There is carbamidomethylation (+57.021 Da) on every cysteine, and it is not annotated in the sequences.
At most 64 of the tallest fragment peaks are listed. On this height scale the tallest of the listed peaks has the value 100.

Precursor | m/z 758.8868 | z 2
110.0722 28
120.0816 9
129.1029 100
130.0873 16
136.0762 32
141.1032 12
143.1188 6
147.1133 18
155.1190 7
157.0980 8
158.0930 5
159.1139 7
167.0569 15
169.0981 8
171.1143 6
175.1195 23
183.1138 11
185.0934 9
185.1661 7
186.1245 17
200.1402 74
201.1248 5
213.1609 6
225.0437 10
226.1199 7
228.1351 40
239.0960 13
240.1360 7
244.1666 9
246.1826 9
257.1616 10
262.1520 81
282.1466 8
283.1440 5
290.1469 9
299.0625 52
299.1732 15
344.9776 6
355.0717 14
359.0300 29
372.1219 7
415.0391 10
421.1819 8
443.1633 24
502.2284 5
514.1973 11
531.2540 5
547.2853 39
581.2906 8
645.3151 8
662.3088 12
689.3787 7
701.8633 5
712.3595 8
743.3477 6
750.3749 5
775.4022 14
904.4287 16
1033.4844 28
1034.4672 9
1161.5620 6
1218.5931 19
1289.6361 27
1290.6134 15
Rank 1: NIAGKEELDGIDSR
ID confidence: 99%
Mods: none
Chemical formula: C62H105N19O25
Error: +4.1 ppm
Measured neutral mass: 1515.759 Da
Peak assignments:
y1	175.1195
y2	262.1520
y5	547.2853
y6	662.3088
y7	775.4022
y8	904.4287
y9	1033.4844
y10	1161.5620
y10²⁺	581.2906
y11	1218.5931
y12	1289.6361
y12²⁺	645.3151
y13²⁺	701.8633
b2	228.1351
b3	299.1732
y1-NH3	158.0930
b3-NH3	282.1466
a2	200.1402
p-NH3²⁺	750.3749
GI-CO internal	143.1188
GI internal	171.1143
GK internal	186.1245
AGK internal	257.1616

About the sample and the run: Organisms in this study: Candidatus Kuenenia stuttgartensis and Candidatus Brocadia sapporoensis. The study characterises the surface-layer protein glycosylation of anammox bacteria, mainly Ca. Kuenenia stuttgartiensis, using a new untargeted glycoproteomics approach that bins glycan masses from high-resolution shotgun proteomics data. Enrichment culture biomass and a gel-isolated putative surface-layer protein of Ca. Brocadia sapporoensis were analysed. Sample conditions: material: enrichment culture biomass. Digestion of the proteins employed trypsin. Data were collected with HCD fragmentation on Q Exactive.